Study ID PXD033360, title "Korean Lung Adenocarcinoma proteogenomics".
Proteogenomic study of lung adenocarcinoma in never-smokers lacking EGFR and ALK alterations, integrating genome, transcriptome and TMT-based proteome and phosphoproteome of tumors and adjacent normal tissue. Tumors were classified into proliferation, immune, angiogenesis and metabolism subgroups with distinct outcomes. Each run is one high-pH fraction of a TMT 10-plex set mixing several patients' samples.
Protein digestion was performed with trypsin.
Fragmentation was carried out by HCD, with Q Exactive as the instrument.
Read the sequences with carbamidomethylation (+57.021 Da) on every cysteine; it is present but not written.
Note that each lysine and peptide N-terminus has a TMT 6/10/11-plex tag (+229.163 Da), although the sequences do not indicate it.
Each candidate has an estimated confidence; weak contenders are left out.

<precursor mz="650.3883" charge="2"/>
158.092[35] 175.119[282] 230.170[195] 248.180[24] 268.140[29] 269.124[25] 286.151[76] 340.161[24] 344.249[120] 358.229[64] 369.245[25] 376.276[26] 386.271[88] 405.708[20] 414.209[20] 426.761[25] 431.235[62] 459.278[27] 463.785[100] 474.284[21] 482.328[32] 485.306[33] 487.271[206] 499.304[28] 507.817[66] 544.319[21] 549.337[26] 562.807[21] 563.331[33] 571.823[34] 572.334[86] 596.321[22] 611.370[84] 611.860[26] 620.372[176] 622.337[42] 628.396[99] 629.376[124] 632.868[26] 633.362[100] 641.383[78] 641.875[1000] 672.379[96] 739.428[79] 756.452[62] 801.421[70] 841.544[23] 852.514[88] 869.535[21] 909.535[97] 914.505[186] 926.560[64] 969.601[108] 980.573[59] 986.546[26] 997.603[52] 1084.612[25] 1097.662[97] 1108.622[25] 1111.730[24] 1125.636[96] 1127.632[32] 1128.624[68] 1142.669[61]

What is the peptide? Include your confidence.
RLEQLGAQR (0.99)

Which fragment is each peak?
175.119 [y1], 431.235 [y4], 544.319 [y5], 672.379 [y6], 801.421 [y7], 914.505 [y8], 386.271 [b1], 628.396 [b3], 756.452 [b4], 869.535 [b5], 926.560 [b6], 463.785 [b6^2], 997.603 [b7], 499.304 [b7^2], 563.331 [b8^2], 158.092 [y1-NH3], 286.151 [y2-NH3], 414.209 [y4-NH3], 482.328 [b2-NH3], 611.370 [b3-NH3], 739.428 [b4-NH3], 852.514 [b5-NH3], 426.761 [b5-NH3^2], 909.535 [b6-NH3], 980.573 [b7-NH3], 1108.622 [b8-NH3], 841.544 [a5], 969.601 [a7], 641.383 [p-H2O^2], 641.875 [p-NH3^2], 230.170 [tag ion]

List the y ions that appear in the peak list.
y1, y4, y5, y6, y7 and y8.

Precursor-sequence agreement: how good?
Error -0.1 ppm vs. calculated m/z 650.3884.

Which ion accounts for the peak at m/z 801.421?
The ion observed at m/z 801.421 is y7. It represents the last 7 residues (EQLGAQR), charge 1+.